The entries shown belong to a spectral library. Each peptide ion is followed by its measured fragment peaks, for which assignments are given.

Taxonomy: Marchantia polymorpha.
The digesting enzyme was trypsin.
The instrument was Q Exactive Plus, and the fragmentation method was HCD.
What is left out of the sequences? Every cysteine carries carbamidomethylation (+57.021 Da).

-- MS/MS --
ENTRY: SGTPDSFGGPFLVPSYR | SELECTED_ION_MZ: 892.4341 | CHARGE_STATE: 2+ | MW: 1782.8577
m/z (Th)	Abund	label
115.087	6
119.729	6
120.081	12	Imm-F
129.102	27
136.075	7	Imm-Y
147.113	10
175.119	13	y1
200.139	12
201.123	9
213.086	14
217.134	17
226.118	14
228.134	10
229.117	9
245.128	22
300.118	9	int(PDS)
312.156	9
326.170	6
327.166	9
358.212	6	int(PFL)
362.203	6
397.244	7	int(LVPS)
425.236	5
433.241	10
442.191	18
522.266	91	y4
539.281	27
541.334	9
548.266	6
555.275	7
619.300	12
621.335	22	y5
629.316	6
645.326	6
669.318	10
670.840	14
680.844	6
720.352	29
721.343	8
734.412	5	y6
769.884	28	y14²⁺
782.398	10
798.430	6
799.431	8
816.444	15
833.435	19
883.389	8
978.537	24	y8
980.501	15
1017.508	9
1035.567	15	y9
1041.532	7
1077.554	100
1092.580	38	y10
1190.640	6
1239.654	14	y11
1257.633	12
1304.682	10
1305.662	6
1326.676	11	y12
1340.665	13
1360.685	21
1441.678	5
1538.767	9	y14
Chance of being right: 0.99

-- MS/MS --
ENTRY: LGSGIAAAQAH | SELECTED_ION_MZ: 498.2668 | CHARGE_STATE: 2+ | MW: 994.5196
m/z (Th)	Abund	label
101.071	8	Imm-Q
102.055	7
110.071	18	Imm-H
120.081	22
129.102	62
130.086	11
136.076	21
143.118	36	a2
145.060	9	int(GS)
147.113	14
156.077	69	y1
157.097	7
169.097	7
171.113	56	b2
175.119	27
183.112	8
200.103	8	int(AQ)
209.090	12
211.107	7
226.118	16
227.114	45	y2
228.134	39
240.134	20	b3-H2O
258.144	25	b3
269.160	14
271.140	11	int(AAQ)
272.172	10
285.155	7
287.170	21	a4
297.156	22	b4-H2O
299.171	28
315.165	29	b4
333.177	8
338.144	9	y3-NH3
342.177	17	int(AAAQ)
353.218	13
355.171	15	y3
368.192	8
382.246	14
400.256	27
404.209	7	y9-H2O²⁺
410.239	7	b5-H2O
413.213	13	y9²⁺
425.209	8
426.209	31	y4
440.260	20
452.722	11
467.727	16
482.739	22
488.743	11
489.250	13
568.283	100	y6
580.317	8
598.330	58
604.330	17
674.347	7
681.373	9	y7
697.399	18
738.389	15	y8
751.399	29
768.436	24
825.424	11	y9
882.442	25	y10
898.466	9
Chance of being right: 0.99